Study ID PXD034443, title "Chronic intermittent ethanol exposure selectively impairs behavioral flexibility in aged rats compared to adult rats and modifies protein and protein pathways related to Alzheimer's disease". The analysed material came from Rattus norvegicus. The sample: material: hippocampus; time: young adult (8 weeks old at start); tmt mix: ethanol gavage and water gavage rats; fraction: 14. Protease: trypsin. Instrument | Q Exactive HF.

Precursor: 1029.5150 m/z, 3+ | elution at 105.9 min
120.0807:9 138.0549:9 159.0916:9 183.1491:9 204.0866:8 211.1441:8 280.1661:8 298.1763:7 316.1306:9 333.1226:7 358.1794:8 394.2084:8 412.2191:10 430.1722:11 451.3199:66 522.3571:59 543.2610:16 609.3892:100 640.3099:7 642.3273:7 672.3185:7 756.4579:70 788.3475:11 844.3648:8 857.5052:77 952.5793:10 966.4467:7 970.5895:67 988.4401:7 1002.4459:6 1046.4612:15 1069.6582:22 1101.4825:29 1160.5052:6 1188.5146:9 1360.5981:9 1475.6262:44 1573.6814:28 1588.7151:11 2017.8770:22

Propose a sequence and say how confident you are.
  WENPLM[+15.9949]GWASTADPLSNMVLTFSAK[+304.2071] | 90%
  WENPLMGW[+15.9949]ASTADPLSNMVLTFSAK[+304.2071] | 5%
The doubt is over which residue is modified.

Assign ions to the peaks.
451.3199 [y1] | 522.3571 [y2] | 609.3892 [y3] | 756.4579 [y4] | 857.5052 [y5] | 970.5895 [y6] | 1069.6582 [y7] | 316.1306 [b2] | 430.1722 [b3] | 640.3099 [b5] | 844.3648 [b7] | 1101.4825 [b9] | 1188.5146 [b10] | 1360.5981 [b12] | 1475.6262 [b13] | 2017.8770 [b18] | 952.5793 [y6-18] | 966.4467 [b8-64] | 183.1491 [internal-PL-28] | 211.1441 [internal-PL] | 280.1661 [internal-PLS-18] | 298.1763 [internal-PLS] | 333.1226 [internal-SNM] | 358.1794 [internal-PLM[+15.9949]] | 412.2191 [internal-PLSN] | 543.2610 [internal-PLSNM] | 642.3273 [internal-PLSNMV] | 672.3185 [internal-PLM[+15.9949]GWA] | 120.0807 [immonium F] | 159.0916 [immonium W]

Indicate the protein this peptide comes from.
NADH dehydrogenase [ubiquinone] iron-sulfur protein 4, mitochondrial (Ndufs4, Q5XIF3), residues 107 to 131.

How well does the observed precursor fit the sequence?
The error is +0.6 ppm relative to the theoretical m/z of 1029.5144.

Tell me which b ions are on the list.
b2, b3, b5, b7, b9, b10, b12, b13 and b18.

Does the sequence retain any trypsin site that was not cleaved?
It has none.